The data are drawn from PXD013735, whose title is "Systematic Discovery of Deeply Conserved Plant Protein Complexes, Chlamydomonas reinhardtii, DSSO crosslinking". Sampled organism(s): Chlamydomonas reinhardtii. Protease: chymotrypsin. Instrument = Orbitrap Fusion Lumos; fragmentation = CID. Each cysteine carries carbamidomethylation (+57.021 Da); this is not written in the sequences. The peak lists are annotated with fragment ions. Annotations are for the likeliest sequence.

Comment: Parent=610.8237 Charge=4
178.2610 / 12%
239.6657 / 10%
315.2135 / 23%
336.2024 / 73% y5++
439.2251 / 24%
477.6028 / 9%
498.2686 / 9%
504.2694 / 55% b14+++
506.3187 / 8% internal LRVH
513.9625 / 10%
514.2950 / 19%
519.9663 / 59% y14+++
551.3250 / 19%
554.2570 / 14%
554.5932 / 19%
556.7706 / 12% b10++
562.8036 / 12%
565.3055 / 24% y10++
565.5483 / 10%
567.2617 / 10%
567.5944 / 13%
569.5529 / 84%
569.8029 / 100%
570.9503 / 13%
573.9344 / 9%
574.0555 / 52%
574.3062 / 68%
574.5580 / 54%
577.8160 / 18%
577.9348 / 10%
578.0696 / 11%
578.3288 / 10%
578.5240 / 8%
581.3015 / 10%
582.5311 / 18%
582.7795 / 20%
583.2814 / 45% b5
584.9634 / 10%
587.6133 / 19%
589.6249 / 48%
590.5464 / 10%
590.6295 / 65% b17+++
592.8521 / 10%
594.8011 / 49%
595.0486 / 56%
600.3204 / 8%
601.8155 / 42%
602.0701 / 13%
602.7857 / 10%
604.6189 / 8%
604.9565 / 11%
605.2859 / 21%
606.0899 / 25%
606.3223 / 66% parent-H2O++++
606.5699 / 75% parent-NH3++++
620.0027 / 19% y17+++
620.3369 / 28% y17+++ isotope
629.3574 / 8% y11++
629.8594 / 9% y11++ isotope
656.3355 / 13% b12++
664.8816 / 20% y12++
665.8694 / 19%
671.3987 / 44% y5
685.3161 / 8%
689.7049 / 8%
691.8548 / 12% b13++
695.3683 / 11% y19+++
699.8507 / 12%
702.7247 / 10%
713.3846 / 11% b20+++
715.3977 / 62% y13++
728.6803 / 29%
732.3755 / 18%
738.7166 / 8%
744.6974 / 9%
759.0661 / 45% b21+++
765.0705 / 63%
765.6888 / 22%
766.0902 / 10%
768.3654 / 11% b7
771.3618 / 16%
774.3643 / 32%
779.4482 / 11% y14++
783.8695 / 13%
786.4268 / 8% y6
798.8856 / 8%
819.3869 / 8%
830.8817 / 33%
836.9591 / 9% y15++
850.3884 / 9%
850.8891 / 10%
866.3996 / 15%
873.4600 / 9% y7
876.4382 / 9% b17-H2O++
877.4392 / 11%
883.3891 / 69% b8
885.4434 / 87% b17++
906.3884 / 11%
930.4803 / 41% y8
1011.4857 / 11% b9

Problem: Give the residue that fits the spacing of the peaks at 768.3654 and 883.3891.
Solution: The gap equals 115.0237 and corresponds to aspartate (D), which has a residue mass of 115.0269.

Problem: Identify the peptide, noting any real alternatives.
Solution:
- AREPENADKTAKAKGSDLRVHF, high, 99%